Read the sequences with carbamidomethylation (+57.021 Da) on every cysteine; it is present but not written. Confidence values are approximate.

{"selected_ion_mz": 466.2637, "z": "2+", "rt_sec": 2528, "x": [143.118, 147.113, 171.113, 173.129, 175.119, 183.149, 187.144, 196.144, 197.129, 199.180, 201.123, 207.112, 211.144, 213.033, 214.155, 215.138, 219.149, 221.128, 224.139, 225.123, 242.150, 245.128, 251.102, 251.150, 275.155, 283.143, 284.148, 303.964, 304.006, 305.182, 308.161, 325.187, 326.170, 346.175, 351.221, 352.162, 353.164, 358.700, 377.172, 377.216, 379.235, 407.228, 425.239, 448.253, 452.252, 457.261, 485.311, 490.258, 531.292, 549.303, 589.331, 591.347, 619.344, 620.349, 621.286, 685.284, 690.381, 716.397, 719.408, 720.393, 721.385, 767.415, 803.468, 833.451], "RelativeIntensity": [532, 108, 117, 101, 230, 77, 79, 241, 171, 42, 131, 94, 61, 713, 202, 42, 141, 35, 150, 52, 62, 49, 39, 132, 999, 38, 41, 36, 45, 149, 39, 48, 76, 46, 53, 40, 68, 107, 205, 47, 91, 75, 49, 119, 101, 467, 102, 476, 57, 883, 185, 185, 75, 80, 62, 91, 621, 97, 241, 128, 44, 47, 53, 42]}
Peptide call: QLTVLSDR
Conf.: confident, 99%
Alternative assignments: none
Modifications: none
Formula: C39H70N12O14
Explained intensity: 29%
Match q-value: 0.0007
From protein: Exportin-T (XPOT, E1B8Q8)
Order taken from the database: S6-D7
Interpreted peaks: 175.119 (y1), 214.155 (a2), 224.139 (b2-H2O), 225.123 (b2-NH3), 242.150 (b2), 325.187 (b3-H2O), 326.170 (b3-NH3), 377.172 (y3), 425.239 (b4-NH3), 457.261 (prec-H2O++), 490.258 (y4), 589.331 (y5), 690.381 (y6), 803.468 (y7)

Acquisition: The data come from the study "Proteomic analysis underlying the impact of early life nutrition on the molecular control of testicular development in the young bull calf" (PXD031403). The specimen is from Bos taurus. Recorded for this sample: material: testes parenchyma. Peptides were generated by digestion with trypsin. Spectra were recorded on Q Exactive using HCD fragmentation.